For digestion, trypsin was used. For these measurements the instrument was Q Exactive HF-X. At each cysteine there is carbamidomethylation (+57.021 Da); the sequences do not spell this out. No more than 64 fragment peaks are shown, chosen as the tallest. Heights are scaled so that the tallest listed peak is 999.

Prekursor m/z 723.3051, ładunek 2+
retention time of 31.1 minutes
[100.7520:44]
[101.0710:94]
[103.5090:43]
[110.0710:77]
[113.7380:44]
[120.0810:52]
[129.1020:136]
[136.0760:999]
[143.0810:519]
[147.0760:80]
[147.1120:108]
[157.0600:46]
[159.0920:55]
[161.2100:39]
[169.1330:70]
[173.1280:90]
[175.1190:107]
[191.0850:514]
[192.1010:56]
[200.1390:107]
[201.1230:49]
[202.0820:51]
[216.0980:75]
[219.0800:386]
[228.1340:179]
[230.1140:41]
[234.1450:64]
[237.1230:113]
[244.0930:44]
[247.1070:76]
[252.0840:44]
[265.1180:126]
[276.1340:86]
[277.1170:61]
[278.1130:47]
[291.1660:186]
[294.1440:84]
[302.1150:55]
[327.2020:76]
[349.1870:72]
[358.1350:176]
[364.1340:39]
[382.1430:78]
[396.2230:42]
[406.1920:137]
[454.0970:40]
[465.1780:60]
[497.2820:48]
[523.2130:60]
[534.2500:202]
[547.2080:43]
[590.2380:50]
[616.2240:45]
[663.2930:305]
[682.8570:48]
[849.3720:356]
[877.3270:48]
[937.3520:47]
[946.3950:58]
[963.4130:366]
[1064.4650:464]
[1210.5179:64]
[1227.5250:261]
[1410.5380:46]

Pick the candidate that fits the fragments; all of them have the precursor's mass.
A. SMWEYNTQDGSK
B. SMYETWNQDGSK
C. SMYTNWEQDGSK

C

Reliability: 99%
Matched peaks: 101.0710 is Q immonium, 129.1020 is y1-H2O, 136.0760 is Y immonium, 147.1120 is y1, 159.0920 is W immonium, 191.0850 is a2, 216.0980 is int. TN, 219.0800 is b2, 234.1450 is y2, 237.1230 is int. YT-CO, 244.0930 is int. QD, 247.1070 is int. YT-H2O, 265.1180 is int. YT, 291.1660 is y3, 364.1340 is b3-H2O, 382.1430 is b3, 406.1920 is y4, 465.1780 is b4-H2O, 534.2500 is y5, 663.2930 is y6, 849.3720 is y7, 946.3950 is y8-NH3, 963.4130 is y8, 1064.4650 is y9, 1227.5250 is y10